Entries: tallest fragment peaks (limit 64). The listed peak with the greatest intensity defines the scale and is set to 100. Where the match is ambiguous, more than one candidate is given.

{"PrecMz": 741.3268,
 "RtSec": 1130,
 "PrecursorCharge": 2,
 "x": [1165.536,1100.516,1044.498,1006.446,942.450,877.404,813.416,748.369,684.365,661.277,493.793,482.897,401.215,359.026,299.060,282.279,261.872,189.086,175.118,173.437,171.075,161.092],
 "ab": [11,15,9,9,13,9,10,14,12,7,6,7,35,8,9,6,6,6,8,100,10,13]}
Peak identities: 175.118 y1; 401.215 y3; 748.369 y6; 877.404 y7; 1006.446 y8; 189.086 b2; 684.365 y6-CH4SO; 942.450 y8-CH4SO; 1100.516 y10-CH4SO; 171.075 b2-H2O; 161.092 a2
Best hit: TSEGTEETM(+15.99)VPER [0.99]
Modifications: oxidation on M9; Formula: C58H96N16O27S; Monoisotopic mass: 1480.6352 Da; Share of listed intensity explained: 45%; Cleavages seen: 6 of 12; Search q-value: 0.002; From protein: Phosphoenolpyruvate synthase (CD630_05820, Q189C8); Organism: Clostridioides difficile; Observed mass: 1480.639 Da

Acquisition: This sample is of Clostridioides difficile 630 origin. Conditions of this sample: strain: 630; material: cell lysate; extract: RNA-bait pull-down eluate (streptavidin beads). Digest: trypsin. The spectra come from Orbitrap Fusion, and fragmentation was by HCD.